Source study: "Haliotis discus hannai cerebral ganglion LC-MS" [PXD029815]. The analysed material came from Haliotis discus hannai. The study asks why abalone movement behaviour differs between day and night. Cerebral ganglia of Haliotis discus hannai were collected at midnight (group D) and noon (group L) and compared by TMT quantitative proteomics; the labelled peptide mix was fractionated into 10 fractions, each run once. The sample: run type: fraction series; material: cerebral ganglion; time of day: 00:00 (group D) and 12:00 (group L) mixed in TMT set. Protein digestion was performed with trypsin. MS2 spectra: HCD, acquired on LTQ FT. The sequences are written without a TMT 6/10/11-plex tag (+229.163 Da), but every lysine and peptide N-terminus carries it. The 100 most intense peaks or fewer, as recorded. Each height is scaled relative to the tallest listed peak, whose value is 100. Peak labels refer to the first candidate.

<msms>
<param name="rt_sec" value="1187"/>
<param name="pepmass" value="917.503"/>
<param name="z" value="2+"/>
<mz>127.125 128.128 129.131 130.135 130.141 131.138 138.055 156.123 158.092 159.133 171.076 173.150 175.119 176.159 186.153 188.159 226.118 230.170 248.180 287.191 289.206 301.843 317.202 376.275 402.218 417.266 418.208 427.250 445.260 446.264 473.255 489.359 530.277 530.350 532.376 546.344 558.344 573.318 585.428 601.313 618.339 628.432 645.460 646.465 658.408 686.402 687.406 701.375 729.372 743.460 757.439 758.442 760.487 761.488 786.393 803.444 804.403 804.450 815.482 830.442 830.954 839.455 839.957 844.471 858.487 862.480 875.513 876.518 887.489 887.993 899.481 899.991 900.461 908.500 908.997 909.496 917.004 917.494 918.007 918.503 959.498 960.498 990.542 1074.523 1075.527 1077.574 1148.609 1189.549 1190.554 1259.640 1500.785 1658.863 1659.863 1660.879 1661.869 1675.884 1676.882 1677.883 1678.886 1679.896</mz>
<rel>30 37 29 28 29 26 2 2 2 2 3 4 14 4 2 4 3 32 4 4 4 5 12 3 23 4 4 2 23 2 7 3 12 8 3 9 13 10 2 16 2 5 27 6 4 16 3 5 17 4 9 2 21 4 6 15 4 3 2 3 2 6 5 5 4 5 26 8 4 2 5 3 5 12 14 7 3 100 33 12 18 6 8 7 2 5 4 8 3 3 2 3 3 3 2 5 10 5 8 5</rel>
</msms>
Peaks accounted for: y(1) (175.119), y(2) (532.376), y(3) (645.460), y(4) (760.487), y(5) (875.513), y(6) (990.542), y(7) (1077.574), y(8) (1148.609), b(1) (317.202), b(2) (445.260), b(3) (558.344), b(4) (686.402), b(5) (757.439), b(6) (844.471), b(7) (959.498), b(8) (1074.523), b(9) (1189.549), y(1)-NH3 (158.092), y(3)-NH3 (628.432), y(4)-NH3 (743.460), y(5)-NH3 (858.487), y(9)-NH3 (1259.640), y(11)-NH3 (1500.785), b(2)-H2O (427.250), a(1) (289.206), a(2) (417.266), a(3) (530.350), a(4) (658.408), precursor-H2O++ (908.500), precursor-NH3++ (908.997), cleaved tag (230.170), reporter ion (127.125), reporter ion (128.128), reporter ion (129.131), reporter ion (130.135), reporter ion (130.141), reporter ion (131.138), b(2) isotope (446.264), y(3) isotope (646.465), b(4) isotope (687.406), b(5) isotope (758.442), y(4) isotope (761.488), y(5) isotope (876.518), precursor-NH3++ isotope (909.496), b(7) isotope (960.498), b(8) isotope (1075.527), b(9) isotope (1190.554)
Call: SQLQASN[+0.9840]DDLKR
Confidence in the match: very high
Formula: C71[13C]8H134N20[15N]2O27
Order not shown by the fragments: none